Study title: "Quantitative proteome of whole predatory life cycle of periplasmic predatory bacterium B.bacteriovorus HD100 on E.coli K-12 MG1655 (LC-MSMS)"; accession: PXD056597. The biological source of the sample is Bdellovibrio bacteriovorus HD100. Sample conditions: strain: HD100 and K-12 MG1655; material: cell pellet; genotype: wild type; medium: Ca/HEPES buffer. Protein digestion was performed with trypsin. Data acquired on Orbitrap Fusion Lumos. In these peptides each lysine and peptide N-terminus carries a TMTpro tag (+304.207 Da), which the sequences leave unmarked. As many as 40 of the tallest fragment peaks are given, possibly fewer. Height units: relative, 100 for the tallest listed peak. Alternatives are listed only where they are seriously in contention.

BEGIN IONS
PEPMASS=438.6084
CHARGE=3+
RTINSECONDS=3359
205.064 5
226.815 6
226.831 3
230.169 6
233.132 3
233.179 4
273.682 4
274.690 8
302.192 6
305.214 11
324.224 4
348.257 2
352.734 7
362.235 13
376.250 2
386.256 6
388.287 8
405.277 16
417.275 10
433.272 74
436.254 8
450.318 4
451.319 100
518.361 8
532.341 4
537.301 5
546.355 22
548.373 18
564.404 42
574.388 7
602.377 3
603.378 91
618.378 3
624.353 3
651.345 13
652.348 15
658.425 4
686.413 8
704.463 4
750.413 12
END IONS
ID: GAIGM(+15.99)LK, 75% / GALGM(+15.99)LK, 25%
Leucine and isoleucine cannot be told apart here.
Precursor neutral mass: 1312.803 Da
Marked peaks for the leading candidate: {"451.319": "y1", "564.404": "y2", "362.235": "b1", "433.272": "b2", "546.355": "b3", "603.378": "b4", "750.413": "b5", "704.463": "y4-CH4SO", "686.413": "b5-CH4SO", "405.277": "a2", "518.361": "a3", "417.275": "precursor-CH4SO 3+", "205.064": "int GM(+15.99)", "305.214": "tag ion"}